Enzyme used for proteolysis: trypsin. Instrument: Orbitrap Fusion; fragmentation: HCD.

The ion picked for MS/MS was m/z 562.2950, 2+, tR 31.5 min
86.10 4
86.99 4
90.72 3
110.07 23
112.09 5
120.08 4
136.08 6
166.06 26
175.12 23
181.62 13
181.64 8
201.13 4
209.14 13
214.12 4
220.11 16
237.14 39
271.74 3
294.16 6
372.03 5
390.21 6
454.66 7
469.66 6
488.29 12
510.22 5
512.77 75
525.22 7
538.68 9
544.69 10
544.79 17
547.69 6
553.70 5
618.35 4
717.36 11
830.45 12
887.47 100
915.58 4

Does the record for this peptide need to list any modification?
No.

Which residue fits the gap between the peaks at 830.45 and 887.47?
The gap amounts to 57.02; the matching residue is glycine (G) at residue mass 57.02.

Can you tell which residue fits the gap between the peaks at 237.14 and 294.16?
The gap amounts to 57.02; the matching residue is glycine (G) at residue mass 57.02.

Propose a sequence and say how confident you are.
VHGLNDIAER - confident

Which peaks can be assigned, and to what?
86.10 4 imm. L/I
86.99 4 ?
90.72 3 ?
110.07 23 imm. H
112.09 5 imm. R-17
120.08 4 ?
136.08 6 ?
166.06 26 ?
175.12 23 y1
181.62 13 ?
181.64 8 ?
201.13 4 ?
209.14 13 a2
214.12 4 ?
220.11 16 ?
237.14 39 b2
271.74 3 ?
294.16 6 b3
372.03 5 ?
390.21 6 ?
454.66 7 ?
469.66 6 ?
488.29 12 y4
510.22 5 ?
512.77 75 y9^2+
525.22 7 ?
538.68 9 ?
544.69 10 ?
544.79 17 ?
547.69 6 ?
553.70 5 ?
618.35 4 ?
717.36 11 y6
830.45 12 y7
887.47 100 y8
915.58 4 ?

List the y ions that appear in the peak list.
y1, y4, y6, y7, y8 and y9.

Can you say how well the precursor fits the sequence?
The expected m/z is 562.2964, making the error -2.4 ppm.

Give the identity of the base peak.
The identity of the m/z 887.47 peak is y8: the last 8 residues (GLNDIAER), charge 1+.